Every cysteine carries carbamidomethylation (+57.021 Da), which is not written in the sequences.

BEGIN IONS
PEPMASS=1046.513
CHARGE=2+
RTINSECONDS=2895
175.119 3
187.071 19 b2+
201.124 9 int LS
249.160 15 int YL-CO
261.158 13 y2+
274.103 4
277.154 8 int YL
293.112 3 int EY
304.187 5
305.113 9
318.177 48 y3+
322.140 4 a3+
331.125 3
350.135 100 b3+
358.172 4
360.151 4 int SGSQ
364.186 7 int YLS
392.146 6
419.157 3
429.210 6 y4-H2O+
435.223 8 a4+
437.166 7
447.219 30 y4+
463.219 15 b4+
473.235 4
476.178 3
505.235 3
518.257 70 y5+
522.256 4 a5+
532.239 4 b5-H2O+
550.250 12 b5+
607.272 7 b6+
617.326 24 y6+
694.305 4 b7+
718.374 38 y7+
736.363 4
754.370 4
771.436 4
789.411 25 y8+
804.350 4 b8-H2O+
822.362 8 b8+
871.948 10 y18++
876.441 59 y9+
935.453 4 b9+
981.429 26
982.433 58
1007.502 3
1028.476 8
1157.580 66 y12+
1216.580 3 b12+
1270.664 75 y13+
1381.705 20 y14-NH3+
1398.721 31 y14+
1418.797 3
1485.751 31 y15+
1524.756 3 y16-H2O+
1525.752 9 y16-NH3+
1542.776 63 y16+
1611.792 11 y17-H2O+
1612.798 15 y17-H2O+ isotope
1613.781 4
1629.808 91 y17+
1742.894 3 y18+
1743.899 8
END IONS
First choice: GEYLSGSQLD(-18.01)ALSATVAEGNK
Est. probability: 0.85
Competing matches: none
Elemental formula: C89H142N24O34
Theoretical neutral mass: 2091.0120 Da
Explained intensity: 85%
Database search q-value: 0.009
From protein: C-phycocyanin beta subunit (cpcB, Q54714)
Residues: 16-36
Species: Synechocystis sp.
Measured neutral mass: 2091.011 Da

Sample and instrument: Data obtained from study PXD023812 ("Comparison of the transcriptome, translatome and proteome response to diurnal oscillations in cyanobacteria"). Biological source: Synechocystis sp. PCC 6803 substr. GT-I. Conditions of this sample: strain: PCC 6803 substrain GT-I; material: cells; medium: BG-11; setting: turbidostat photobioreactor, artificial day-night light regime, 7% CO2. The protein sample was treated with trypsin for digestion. Mass spectrometer Q Exactive HF, fragmentation HCD.